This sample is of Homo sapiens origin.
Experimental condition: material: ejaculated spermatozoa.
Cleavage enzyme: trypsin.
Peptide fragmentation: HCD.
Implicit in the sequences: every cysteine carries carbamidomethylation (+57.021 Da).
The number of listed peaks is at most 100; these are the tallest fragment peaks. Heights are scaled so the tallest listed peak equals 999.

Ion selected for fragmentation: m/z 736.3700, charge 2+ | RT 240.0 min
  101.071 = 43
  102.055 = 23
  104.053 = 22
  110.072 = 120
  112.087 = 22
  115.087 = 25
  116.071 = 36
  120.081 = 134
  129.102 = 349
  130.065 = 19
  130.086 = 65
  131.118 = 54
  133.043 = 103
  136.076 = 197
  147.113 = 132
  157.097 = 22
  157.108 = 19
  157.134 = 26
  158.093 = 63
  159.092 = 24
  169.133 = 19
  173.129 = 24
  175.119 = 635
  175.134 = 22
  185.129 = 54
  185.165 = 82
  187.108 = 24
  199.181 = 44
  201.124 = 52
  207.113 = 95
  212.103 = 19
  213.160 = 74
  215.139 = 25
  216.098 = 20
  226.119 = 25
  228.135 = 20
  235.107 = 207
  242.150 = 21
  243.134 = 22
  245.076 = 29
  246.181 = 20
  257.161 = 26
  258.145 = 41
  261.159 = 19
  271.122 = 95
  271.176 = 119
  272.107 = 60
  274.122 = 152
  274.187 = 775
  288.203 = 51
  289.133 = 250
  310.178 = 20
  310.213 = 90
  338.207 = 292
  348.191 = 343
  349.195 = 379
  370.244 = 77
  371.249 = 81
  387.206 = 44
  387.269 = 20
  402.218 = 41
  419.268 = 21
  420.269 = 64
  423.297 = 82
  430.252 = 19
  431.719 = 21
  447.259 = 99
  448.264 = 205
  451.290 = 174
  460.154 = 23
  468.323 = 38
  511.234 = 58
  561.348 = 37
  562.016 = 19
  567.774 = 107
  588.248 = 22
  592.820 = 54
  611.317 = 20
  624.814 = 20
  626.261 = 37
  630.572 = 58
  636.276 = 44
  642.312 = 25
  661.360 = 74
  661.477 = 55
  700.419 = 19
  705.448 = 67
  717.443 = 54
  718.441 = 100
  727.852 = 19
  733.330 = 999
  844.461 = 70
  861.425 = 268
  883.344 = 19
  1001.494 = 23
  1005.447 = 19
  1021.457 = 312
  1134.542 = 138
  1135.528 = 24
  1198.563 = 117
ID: [Gln->pyro-Glu]-QLILCKPSCDVR
Certainty: 0.99
Mods: cyclisation to pyroglutamate on the N-terminus | Calculated monoisotopic mass: 1470.7323 Da | Error: -4.7 ppm | Intensity explained: 52% | Cleavages seen: 7 of 11 | Neutral mass: 1470.725 Da | Order taken from the database: Q1-I3, S8-D10
Annotation: 101.071 -> imm. Q, 112.087 -> imm. R-NH3, 133.043 -> imm. C(cam), 157.108 -> y1-H2O, 158.093 -> y1-NH3, 175.119 -> y1, 207.113 -> b2-H2O, 257.161 -> y2-NH3, 274.122 -> internal-LC, 274.187 -> y2, 289.133 -> internal-CK, 310.213 -> a3, 338.207 -> b3, 387.206 -> internal-ILC, 402.218 -> internal-LCK, 423.297 -> a4, 451.290 -> b4, 511.234 -> y8^2, 567.774 -> y9^2, 611.317 -> b5, 636.276 -> y5, 733.330 -> y6, 861.425 -> y7, 1021.457 -> y8, 1134.542 -> y9, 1198.563 -> b10